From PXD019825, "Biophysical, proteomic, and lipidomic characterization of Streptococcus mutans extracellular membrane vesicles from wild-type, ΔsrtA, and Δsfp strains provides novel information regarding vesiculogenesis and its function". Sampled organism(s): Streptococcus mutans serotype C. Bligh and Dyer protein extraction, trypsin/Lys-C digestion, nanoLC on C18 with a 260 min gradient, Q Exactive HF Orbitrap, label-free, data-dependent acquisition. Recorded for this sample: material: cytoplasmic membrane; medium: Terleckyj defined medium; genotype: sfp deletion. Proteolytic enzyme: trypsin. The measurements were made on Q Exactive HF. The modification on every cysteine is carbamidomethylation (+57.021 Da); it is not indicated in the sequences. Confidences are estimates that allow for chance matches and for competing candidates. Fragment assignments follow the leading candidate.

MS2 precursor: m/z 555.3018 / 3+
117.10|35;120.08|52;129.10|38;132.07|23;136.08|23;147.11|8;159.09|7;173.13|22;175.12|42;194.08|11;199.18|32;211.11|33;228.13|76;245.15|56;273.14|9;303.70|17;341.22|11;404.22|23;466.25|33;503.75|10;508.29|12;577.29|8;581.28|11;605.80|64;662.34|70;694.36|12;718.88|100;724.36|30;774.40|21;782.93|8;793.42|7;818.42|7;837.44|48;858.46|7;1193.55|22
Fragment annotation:
175.12	y1 +R
503.75	y8(2+)
577.29	y9(2+) +F
605.80	y10(2+) +G
662.34	y11(2+) +I
718.88	y12(2+) +L
228.13	b2 +VQ
341.22	b3 +L
818.42	y6-NH3
774.40	y13-NH3(2+)
211.11	b2-NH3
120.08	imm. F
Matches:
1. VQLIGFGNFEVRER (confident)
Modified residues: none | Monoisotopic mass: 1662.8842 Da | Error: -0.4 ppm | Matched intensity: 50% | Backbone bonds with an ion: 6 of 13 | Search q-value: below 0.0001 | Protein: DNA-binding protein HU (hup, Q9XB21) | Residues: 43-56 | Species: Streptococcus mutans | Observed mass: 1662.884 Da